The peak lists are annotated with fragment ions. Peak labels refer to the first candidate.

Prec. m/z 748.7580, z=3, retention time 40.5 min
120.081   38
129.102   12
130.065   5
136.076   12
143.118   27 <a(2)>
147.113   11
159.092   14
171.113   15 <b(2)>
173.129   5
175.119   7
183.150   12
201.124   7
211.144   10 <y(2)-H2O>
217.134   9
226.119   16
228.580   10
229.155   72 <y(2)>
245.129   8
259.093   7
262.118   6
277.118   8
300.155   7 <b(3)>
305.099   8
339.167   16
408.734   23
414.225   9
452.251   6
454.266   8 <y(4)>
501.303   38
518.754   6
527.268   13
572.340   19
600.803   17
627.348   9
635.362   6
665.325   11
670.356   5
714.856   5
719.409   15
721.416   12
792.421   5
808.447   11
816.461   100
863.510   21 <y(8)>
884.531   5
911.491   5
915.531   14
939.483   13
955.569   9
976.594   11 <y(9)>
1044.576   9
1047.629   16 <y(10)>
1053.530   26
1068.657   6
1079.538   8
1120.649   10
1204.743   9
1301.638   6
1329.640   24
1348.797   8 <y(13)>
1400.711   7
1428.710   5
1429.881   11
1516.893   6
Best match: GLEEASPLVTSIALGRPVPQPL 90%
Modified residues: none
Calculated mass: 2243.2525 Da
Share of listed intensity explained: 22%
Cleavages seen: 8 of 21
Source protein: 3'-5' exoribonuclease HELZ2 (HELZ2, Q9BYK8)
Protein positions: 2356-2377
Protein's organism: Homo sapiens
Termini: one end was not made by the enzyme

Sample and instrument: In terms of species, the sample is from Homo sapiens. Recorded for this sample: material: stress granule immunoprecipitate; genotype: FUS P525L; treatment: anti-GFP pull-down (GFP-G3BP1); stress: sodium arsenite 0.5 mM. Peptides were generated by digestion with trypsin. Note that the data were acquired on Orbitrap Exploris 480 with HCD fragmentation.